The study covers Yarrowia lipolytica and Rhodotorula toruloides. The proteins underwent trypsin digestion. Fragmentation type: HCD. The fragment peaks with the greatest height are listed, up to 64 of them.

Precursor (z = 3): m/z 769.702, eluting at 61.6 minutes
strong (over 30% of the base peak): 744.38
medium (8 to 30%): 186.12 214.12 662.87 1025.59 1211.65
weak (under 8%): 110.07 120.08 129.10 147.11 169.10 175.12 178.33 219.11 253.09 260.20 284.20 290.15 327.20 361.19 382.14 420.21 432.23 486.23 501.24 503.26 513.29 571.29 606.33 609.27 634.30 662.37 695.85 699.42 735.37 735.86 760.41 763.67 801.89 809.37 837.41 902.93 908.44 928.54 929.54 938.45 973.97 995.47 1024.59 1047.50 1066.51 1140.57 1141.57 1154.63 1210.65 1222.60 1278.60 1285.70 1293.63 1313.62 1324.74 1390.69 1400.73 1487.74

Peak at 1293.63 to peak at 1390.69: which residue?
That is a gap of 97.06, so it matches proline (P) (residue mass 97.05).

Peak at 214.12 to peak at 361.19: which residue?
The gap amounts to 147.07; the matching residue is phenylalanine (F) at residue mass 147.07.

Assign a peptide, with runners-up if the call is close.
- NVFAAMADPPAGVASVGNHPNDR (prob. 0.99)

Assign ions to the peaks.
y1: 175.12
y4: 501.24
y7: 809.37
y8: 908.44
y9: 995.47
y10: 1066.51
y12: 1222.60
y13: 1293.63
y14: 1390.69
y14++: 695.85
y15: 1487.74
y15++: 744.38
y16++: 801.89
y17++: 837.41
y18++: 902.93
y19++: 938.45
y20++: 973.97
y21++: 1047.50
b2: 214.12
b3: 361.19
b4: 432.23
b5: 503.26
b6: 634.30
y15-H2O++: 735.37
y15-NH3++: 735.86
a2: 186.12
int(PA): 169.10
int(FA): 219.11
int(FAA): 290.15
immonium H: 110.07
immonium F: 120.08

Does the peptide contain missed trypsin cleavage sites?
No site was missed.